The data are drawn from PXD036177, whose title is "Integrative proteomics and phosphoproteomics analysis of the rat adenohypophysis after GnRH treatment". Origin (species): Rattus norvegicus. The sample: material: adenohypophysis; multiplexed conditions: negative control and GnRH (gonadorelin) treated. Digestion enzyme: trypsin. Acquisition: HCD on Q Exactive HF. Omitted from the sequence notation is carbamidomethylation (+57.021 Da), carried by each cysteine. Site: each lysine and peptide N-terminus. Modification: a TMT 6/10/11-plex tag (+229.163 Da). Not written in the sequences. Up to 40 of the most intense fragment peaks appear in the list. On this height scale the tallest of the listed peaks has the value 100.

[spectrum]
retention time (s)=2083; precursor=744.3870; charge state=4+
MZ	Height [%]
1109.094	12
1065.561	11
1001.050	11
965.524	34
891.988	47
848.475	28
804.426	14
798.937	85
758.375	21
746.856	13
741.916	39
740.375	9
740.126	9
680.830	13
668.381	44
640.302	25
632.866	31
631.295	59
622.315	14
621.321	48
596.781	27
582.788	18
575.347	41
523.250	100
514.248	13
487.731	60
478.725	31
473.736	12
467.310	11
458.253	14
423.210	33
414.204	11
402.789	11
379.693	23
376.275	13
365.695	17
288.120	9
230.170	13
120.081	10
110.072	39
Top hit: NNYHSEAFSVNFADSEEAKK
Estimated probability: 99%
Formula: C123[13C]12H203N30[15N]3O42 | Monoisotopic mass: 2973.5077 Da | Precursor error: +3.8 ppm | Share of listed intensity explained: 93% | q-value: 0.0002 | Residues whose order the peaks leave open: N1-N2, S15-E16, A18-K19
Fragment annotation: y1 (376.275), y3++ (402.789), y4++ (467.310), y6++ (575.347), y7++ (632.866), y8++ (668.381), y9++ (741.916), y10++ (798.937), y11++ (848.475), y12++ (891.988), y13++ (965.524), y14++ (1001.050), y15++ (1065.561), y16++ (1109.094), b2 (458.253), b3 (621.321), b4 (758.375), b4++ (379.693), b5++ (423.210), b6++ (487.731), b7++ (523.250), b8++ (596.781), b9++ (640.302), b11++ (746.856), b4-H2O (740.375), b5-H2O++ (414.204), b6-H2O++ (478.725), b7-H2O++ (514.248), b9-H2O++ (631.295), b10-H2O++ (680.830), precursor-NH3++++ (740.126), SEA internal (288.120), Imm-H (110.072), Imm-F (120.081), whole tag (230.170)